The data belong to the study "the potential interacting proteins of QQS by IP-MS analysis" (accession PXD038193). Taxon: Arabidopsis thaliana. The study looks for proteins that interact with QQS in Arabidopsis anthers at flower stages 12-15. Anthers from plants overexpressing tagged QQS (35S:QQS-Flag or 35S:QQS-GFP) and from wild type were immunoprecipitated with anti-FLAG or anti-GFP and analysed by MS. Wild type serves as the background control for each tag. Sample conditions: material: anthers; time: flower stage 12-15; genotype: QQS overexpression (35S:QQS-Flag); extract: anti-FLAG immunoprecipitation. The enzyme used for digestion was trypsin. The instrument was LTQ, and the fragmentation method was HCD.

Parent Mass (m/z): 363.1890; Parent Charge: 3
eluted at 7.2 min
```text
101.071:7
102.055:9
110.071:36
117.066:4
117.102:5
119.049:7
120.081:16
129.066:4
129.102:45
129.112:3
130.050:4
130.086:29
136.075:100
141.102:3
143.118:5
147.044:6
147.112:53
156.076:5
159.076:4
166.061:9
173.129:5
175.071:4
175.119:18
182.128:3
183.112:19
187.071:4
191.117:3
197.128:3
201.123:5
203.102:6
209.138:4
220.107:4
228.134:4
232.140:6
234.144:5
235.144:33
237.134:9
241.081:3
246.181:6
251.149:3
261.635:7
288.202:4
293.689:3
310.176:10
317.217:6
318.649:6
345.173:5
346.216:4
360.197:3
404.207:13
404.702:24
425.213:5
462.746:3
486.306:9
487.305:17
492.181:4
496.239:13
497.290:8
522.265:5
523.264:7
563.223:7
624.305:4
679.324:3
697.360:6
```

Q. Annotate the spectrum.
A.
136.08 immonium Y
147.11 y_1
129.10 y_1-H2O
110.07 immonium H
235.14 a_2
130.09 y_1-NH3
404.70 y_7-NH3 2+
404.21 y_7-H2O 2+
102.06 immonium E
101.07 immonium Q
246.18 y_2
697.36 y_6
317.22 y_3
228.13 VQ internal
462.75 y_8 2+

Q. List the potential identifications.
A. YVQENHAVK, probability 0.98

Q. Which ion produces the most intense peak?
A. The ion immonium Y accounts for m/z 136.075: the immonium ion of tyrosine.

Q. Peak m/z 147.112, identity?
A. The ion y_1 accounts for m/z 147.112: the last residue (K), charge 1+.

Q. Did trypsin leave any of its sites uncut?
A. Missed cleavages: none.

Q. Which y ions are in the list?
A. y1, y2, y3, y6 and y8.